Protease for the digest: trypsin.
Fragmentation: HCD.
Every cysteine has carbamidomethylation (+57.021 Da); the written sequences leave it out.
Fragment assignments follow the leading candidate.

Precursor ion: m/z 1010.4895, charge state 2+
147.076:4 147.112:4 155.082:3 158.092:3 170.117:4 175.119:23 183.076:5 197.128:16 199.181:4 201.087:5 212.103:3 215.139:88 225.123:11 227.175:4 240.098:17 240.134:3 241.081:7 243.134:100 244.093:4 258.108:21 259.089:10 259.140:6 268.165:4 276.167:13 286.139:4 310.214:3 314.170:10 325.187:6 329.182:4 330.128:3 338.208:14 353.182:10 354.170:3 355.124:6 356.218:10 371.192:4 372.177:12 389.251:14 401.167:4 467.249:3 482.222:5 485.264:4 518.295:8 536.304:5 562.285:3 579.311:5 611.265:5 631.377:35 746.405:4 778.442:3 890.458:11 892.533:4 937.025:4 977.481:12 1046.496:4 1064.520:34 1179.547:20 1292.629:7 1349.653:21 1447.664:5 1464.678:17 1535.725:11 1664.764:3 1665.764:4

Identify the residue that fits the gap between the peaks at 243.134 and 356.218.
Spacing 113.084 -> leucine or isoleucine (L/I), residue mass 113.084.

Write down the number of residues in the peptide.
Residue count: 19.

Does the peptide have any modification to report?
Yes. To report: deamidation on N6.

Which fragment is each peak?
- y1-NH3, 158.092
- y1, 175.119
- internal EA-H2O, 183.076
- internal IL-CO, 199.181
- internal EA, 201.087
- a2, 215.139
- b2-H2O, 225.123
- internal IL, 227.175
- b2, 243.134
- internal AN[Deamidated]G, 244.093
- y2-NH3, 259.140
- y2, 276.167
- internal N[Deamidated]GL, 286.139
- internal LEA, 314.170
- b3-H2O, 338.208
- b3, 356.218
- y3, 389.251
- internal N[Deamidated]GLD, 401.167
- b4-H2O, 467.249
- b4, 485.264
- y4, 518.295
- y5, 631.377
- y6, 746.405
- y8, 890.458
- y9, 977.481
- y10, 1064.520
- y11, 1179.547
- y12, 1292.629
- y13, 1349.653
- y14-NH3, 1447.664
- y14, 1464.678
- y15, 1535.725
- y16, 1664.764
- y16 M+1, 1665.764

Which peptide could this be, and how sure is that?
  EILEAN[Deamidated]GLDSSGSDLEITR 99%

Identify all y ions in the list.
y1, y2, y3, y4, y5, y6, y8, y9, y10, y11, y12, y13, y14, y15 and y16.

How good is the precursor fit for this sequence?
Since the calculated m/z is 1010.4895, the error works out to 0.0 ppm.